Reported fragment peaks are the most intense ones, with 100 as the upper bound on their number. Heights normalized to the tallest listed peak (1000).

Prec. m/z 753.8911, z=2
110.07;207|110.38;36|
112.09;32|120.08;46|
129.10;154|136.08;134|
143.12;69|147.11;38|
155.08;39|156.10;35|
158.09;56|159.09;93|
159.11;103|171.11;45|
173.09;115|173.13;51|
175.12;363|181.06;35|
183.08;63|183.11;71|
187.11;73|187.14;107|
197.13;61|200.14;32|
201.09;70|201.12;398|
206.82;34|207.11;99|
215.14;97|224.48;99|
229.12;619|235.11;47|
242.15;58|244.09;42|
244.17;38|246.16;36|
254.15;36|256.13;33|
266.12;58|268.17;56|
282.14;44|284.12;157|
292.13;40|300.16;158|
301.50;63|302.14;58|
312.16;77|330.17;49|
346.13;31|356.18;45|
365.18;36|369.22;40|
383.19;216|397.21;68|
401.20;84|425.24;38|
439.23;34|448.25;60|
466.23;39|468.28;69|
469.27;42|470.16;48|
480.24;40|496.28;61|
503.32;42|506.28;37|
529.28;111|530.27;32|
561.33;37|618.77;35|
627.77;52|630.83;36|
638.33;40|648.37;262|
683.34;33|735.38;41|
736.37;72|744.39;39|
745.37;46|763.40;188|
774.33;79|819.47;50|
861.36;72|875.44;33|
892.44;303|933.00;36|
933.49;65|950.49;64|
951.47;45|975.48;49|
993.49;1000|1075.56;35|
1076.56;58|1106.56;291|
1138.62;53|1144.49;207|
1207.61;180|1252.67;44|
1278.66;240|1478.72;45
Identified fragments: 175.12 -> y1, 246.16 -> y2, 448.25 -> y4, 561.33 -> y5, 648.37 -> y6, 763.40 -> y7, 892.44 -> y8, 993.49 -> y9, 1106.56 -> y10, 1207.61 -> y11, 1278.66 -> y12, 229.12 -> b2, 300.16 -> b3, 401.20 -> b4, 158.09 -> y1-17, 975.48 -> y9-18, 282.14 -> b3-18, 383.19 -> b4-18, 496.28 -> b5-18, 201.12 -> a2, 745.37 -> parent-17^2+, 155.08 -> int AT-18, 173.09 -> int AT, 183.08 -> int EA-18, 187.14 -> int TI-28, 197.13 -> int TI-18, 201.09 -> int EA, 215.14 -> int TI, 284.12 -> int EAT-18, 302.14 -> int EAT, 112.09 -> imm R-17
Potential peptides:
  VEATITEDSLTTAR [99%]
Modifications: none
Elemental formula: C62H107N17O26
Precursor mass error: +6.9 ppm
Share of listed intensity explained: 58%
Cleavages seen: 11 of 13
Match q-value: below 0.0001
Protein: Stp1/IreP family PP2C-type Ser/Thr phosphatase (OGH68_18780, A0ABY6I8K0)
Protein positions: 409-422

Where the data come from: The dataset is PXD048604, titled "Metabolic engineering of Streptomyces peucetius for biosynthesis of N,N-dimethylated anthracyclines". The sample under study is from Streptomyces peucetius subsp. caesius. Protease used: trypsin. Setup: Q Exactive HF, HCD.